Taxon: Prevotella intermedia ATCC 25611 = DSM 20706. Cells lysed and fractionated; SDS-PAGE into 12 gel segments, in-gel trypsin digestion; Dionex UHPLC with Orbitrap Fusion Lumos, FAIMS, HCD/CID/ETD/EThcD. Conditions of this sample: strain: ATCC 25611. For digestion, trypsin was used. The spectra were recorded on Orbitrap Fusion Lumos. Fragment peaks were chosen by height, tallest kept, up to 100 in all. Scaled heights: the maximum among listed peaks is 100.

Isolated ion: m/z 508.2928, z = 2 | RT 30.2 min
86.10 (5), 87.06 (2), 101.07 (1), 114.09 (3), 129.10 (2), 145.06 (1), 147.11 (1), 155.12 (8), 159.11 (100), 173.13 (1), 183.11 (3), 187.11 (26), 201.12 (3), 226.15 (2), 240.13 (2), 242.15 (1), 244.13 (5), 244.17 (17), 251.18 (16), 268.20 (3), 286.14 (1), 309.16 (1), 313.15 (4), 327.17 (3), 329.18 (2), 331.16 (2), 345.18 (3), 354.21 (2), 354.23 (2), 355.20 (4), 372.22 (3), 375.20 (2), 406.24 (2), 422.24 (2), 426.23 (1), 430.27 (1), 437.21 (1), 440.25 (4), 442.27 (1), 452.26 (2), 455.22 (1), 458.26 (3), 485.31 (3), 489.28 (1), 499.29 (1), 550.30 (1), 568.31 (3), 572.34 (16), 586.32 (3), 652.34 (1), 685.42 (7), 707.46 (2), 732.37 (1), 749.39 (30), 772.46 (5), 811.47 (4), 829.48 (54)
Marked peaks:
mz,ion
147.11,y1
244.17,y2
372.22,y3
485.31,y4
572.34,y5
685.42,y6
772.46,y7
829.48,y8
187.11,b2
244.13,b3
331.16,b4
129.10,y1-H2O
226.15,y2-H2O
354.21,y3-H2O
355.20,y3-NH3
811.47,y8-H2O
406.24,y8-H2O++
313.15,b4-H2O
426.23,b5-H2O
159.11,a2
499.29,p-H2O++
145.06,int. GS
173.13,int. SI-CO
183.11,int. SI-H2O
201.12,int. SI
242.15,int. LQ
329.18,int. SLQ
345.18,int. GSIS
442.27,int. ISLQ
86.10,imm. L/I
101.07,imm. Q
Ranked matches:
* SVGSISLQPK [almost certain, 99%]
Molecular formula: C44H78N12O15; Error: +0.1 ppm; Intensity explained: 74%; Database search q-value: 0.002; From protein: Outer membrane protein beta-barrel domain-containing protein (CTM62_11425, A0A2D3L9X3); Position in protein: 22-31; Organism: Prevotella intermedia; Termini: one end was not made by the enzyme; Residues the ladder does not order: S1-V2